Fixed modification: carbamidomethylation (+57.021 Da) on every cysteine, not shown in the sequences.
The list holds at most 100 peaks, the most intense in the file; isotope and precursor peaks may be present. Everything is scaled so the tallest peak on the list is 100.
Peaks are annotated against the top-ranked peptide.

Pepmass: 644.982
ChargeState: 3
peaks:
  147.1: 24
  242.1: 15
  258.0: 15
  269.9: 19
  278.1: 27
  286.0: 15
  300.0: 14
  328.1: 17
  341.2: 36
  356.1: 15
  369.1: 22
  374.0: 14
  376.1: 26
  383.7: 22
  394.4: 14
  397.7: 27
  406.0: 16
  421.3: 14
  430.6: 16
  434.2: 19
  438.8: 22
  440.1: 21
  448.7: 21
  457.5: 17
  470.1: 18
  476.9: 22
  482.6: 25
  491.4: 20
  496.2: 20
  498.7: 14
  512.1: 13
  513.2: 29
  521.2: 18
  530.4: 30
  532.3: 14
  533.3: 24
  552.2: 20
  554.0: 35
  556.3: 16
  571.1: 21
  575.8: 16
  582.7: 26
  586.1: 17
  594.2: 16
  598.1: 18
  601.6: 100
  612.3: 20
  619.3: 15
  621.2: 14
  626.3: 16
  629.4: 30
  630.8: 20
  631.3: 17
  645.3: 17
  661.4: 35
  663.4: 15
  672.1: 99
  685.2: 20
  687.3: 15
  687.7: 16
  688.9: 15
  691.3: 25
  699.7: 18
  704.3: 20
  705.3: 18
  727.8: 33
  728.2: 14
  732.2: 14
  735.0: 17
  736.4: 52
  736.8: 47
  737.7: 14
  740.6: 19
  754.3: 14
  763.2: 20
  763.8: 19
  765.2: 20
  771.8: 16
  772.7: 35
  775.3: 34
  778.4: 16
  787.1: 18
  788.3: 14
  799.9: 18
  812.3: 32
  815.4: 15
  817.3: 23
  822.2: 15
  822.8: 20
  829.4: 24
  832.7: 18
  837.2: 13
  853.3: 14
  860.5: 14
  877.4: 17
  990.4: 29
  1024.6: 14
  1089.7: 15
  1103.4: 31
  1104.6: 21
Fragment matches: y1 +K = 147.1, y3 +TQ = 376.1, y5 +KD = 619.3, y8 +NQE = 990.4, y9 +I = 1103.4, y9^2 = 552.2, y10^2 +V = 601.6, y12^2 +DG = 687.7, y13^2 +P = 736.4, y14^2 +A = 771.8, y15^2 +T = 822.2
Proposed sequence: GTMTAPDGVINQEKDTQK, 99%
Modifications: none
Molecular formula: C79H133N23O31S
Matched intensity: 16%
Bonds covered: 10 of 17
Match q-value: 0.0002
From protein: Uncharacterized protein (Tery_3329, Q10Z92)
Location: 1058-1075
Observed mass: 1931.924 Da

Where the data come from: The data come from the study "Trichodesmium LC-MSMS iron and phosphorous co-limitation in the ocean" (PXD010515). The origin of the sample is Trichodesmium erythraeum IMS101. Sample conditions: strain: IMS101. The proteins were cleaved with trypsin. Tandem mass spectra were obtained on Orbitrap Fusion. Low-resolution MS/MS; allow 0.5 m/z on fragment masses.